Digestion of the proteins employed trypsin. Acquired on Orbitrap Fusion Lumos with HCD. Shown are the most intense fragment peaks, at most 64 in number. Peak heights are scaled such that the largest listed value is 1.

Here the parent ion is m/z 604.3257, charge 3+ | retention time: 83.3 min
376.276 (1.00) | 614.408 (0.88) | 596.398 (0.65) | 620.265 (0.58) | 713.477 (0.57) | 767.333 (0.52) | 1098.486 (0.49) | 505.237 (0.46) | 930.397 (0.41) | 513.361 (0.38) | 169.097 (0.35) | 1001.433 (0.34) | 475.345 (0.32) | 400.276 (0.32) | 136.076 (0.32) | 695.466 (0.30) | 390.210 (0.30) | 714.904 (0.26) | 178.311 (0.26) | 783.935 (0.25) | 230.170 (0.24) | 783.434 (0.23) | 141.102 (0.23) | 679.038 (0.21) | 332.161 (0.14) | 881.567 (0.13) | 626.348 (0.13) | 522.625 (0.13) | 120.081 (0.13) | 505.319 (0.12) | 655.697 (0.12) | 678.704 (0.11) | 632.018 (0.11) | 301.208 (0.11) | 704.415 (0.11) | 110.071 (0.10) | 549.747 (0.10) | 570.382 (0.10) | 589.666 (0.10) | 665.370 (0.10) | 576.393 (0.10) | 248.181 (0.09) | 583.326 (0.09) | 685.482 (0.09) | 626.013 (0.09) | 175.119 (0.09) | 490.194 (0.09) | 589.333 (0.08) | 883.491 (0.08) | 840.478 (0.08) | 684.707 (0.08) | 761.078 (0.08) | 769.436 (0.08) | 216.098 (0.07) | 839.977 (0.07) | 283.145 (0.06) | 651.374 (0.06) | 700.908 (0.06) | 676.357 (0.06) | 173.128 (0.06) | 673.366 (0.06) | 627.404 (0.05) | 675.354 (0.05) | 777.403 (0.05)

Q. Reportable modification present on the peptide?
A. Yes, the peptide bears a TMT 6/10/11-plex tag on the N-terminus and deamidation on N10.

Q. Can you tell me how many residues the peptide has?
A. Its length is 14 residues.

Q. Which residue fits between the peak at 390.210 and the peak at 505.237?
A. Peak-to-peak difference 115.027; matches aspartate (D), residue mass 115.027.

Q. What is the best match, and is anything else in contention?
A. [TMT6plex]-AVITVPAYFN[Deamidated]DSQR
Posterior probability: 99%

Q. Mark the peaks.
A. 175.119 (y1 +R) | 390.210 (y3 +SQ) | 505.237 (y4 +D) | 620.265 (y5 +N[Deamidated]) | 767.333 (y6 +F) | 930.397 (y7 +Y) | 1001.433 (y8 +A) | 1098.486 (y9 +P) | 549.747 (y9++) | 301.208 (b1 +[TMT6plex]-A) | 400.276 (b2 +V) | 513.361 (b3 +I) | 614.408 (b4 +T) | 713.477 (b5 +V) | 881.567 (b7 +PA) | 596.398 (b4-H2O) | 695.466 (b5-H2O) | 685.482 (a5) | 141.102 (internal-PA-CO) | 169.097 (internal-PA) | 216.098 (internal-SQ) | 332.161 (internal-PAY) | 120.081 (immonium F) | 136.076 (immonium Y) | 230.170 (tag ion)